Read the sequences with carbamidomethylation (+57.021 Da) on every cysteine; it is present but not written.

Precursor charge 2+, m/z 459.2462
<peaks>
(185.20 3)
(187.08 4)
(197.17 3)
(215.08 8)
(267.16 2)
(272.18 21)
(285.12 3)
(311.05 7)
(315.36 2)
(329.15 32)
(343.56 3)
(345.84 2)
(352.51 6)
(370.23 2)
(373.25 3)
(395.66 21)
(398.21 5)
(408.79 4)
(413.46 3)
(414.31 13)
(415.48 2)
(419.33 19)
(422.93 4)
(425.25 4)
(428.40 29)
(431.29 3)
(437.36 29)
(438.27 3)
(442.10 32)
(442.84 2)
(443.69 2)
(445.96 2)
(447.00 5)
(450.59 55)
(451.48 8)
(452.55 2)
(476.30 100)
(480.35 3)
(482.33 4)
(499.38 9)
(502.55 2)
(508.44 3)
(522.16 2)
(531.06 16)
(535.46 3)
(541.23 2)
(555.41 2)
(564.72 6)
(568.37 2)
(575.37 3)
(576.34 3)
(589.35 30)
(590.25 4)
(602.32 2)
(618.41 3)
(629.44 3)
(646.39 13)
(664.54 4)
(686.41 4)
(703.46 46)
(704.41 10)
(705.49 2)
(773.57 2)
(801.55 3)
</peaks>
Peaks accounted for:
m/z 272.18: y(2)+ +PR
m/z 419.33: y(3)+ +F
m/z 476.30: y(4)+ +G
m/z 589.35: y(5)+ +L
m/z 703.46: y(6)+ +N
m/z 395.66: y(7)++ +S
m/z 215.08: b(2)+ +[Delta:H(2)C(2)]-TS
m/z 329.15: b(3)+ +N
m/z 499.38: b(5)+ +LG
m/z 646.39: b(6)+ +F
m/z 686.41: y(6)-NH3+
m/z 197.17: b(2)-H2O+
m/z 425.25: b(4)-NH3+
m/z 482.33: b(5)-NH3+
m/z 187.08: a(2)+
m/z 450.59: precursor-H2O++
m/z 590.25: y(5)+ isotope
m/z 704.41: y(6)+ isotope
First choice: [Delta:H(2)C(2)]-TSNLGFPR
Reliability: more likely than not
Alternatives: none in contention
Neutral mass: 916.478 Da

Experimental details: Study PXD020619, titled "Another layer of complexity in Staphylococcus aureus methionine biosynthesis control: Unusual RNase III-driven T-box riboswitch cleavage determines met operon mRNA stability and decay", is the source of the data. Source organism: Staphylococcus aureus subsp. aureus str. Newman. Enzyme: trypsin. Fragmentation used: CID. Fragments were measured at unit resolution, so match them within 0.5 m/z.